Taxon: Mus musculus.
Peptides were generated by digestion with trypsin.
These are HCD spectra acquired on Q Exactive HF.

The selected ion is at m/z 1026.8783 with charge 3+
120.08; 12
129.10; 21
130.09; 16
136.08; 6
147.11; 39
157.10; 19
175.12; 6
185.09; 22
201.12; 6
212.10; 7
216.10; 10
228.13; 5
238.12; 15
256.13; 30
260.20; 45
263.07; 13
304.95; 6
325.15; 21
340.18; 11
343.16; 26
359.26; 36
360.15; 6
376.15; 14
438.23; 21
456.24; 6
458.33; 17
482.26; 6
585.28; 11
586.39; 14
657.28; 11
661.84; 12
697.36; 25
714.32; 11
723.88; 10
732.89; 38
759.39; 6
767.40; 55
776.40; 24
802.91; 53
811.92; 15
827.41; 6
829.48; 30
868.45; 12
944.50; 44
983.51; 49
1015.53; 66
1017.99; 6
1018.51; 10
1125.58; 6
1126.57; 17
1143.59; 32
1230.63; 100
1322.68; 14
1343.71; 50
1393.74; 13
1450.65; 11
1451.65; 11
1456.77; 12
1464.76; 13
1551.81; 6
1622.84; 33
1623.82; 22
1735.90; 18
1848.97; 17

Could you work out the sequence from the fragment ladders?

The precursor sits at m/z 1026.8783 with charge 3+, so the neutral mass is 3077.613 Da.

The y ladder begins at 19.018 (water plus a proton) and is read from the C-terminus:
y1 147.11: +128.09 = K
y2 260.20: +113.09 = L/I
y3 359.26: +99.06 = V
y4 458.33: +99.07 = V
y5 586.39: +128.06 = Q
y7 829.48: +243.09 = possibly D + Q, or E + N, or G + W
y8 944.50: +115.02 = D
y9 1015.53: +71.03 = A
y10 1143.59: +128.06 = Q
y11 1230.63: +87.04 = S
y12 1343.71: +113.08 = L/I
Remaining mass between the last y ion and MH+: 1734.91 = a stretch of undetermined residues

b series (read from the N-terminus; start 1.007, a proton):
b2 185.09: +184.08 = possibly P + S
b3 256.13: +71.04 = A
b4 343.16: +87.03 = S
b5 456.24: +113.08 = L/I
b6 585.28: +129.04 = E
b7 714.32: +129.04 = E
b8 827.41: +113.09 = L/I
b9 983.51: +156.10 = R
b? 1322.68: +339.17 = a stretch of undetermined residues
b? 1393.74: +71.06 = A
b? 1464.76: +71.02 = A
b? 1551.81: +87.05 = S
b? 1622.84: +71.03 = A
b? 1735.90: +113.06 = L/I
b? 1848.97: +113.07 = L/I

So far the sequence reads [184.08]ASLEELR[339.17]AASALLSQAD[243.09]QVVLK, with masses in place of the unread parts. L = Leu or Ile.

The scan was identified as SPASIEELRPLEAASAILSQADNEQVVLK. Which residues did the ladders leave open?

SP weighs 184.085, for the gap of 184.08.
PLE weighs 339.179, for the gap of 339.17.
NE weighs 243.086, for the gap of 243.09.
Whole peptide: calculated 3077.624 Da, measured 3077.613.

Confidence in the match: 99%
Peaks accounted for: y11+ at 1230.63 | y9+ at 1015.53 | b15-H2O++ at 767.40 | b16-H2O++ at 802.91 | y12+ at 1343.71 | b9+ at 983.51 | y2+ at 260.20 | y8+ at 944.50 | y1+ at 147.11 | b14++ at 732.89 | y3+ at 359.26 | b16+ at 1622.84 | y10+ at 1143.59 | y7+ at 829.48 | b3+ at 256.13 | b4+ at 343.16 | b13++ at 697.36 | b15++ at 776.40 | b2+ at 185.09 | b4-H2O+ at 325.15 | b5-H2O+ at 438.23 | y1-H2O+ at 129.10 | a2+ at 157.10 | b17+ at 1735.90 | y10-NH3+ at 1126.57 | y4+ at 458.33 | b18+ at 1848.97 | y1-NH3+ at 130.09 | b16++ at 811.92 | b3-H2O+ at 238.12 | b12+ at 1322.68 | y5+ at 586.39 | b13+ at 1393.74 | b14+ at 1464.76 | b12++ at 661.84 | b17++ at 868.45 | y13+ at 1456.77 | b6+ at 585.28 | b7+ at 714.32 | int PLE at 340.18 | b14-H2O++ at 723.88 | int SQ at 216.10 | int SI at 201.12 | b8+ at 827.41 | b15+ at 1551.81 | b5+ at 456.24 | int PLEAA at 482.26 | b22++ at 1125.58 | a3+ at 228.13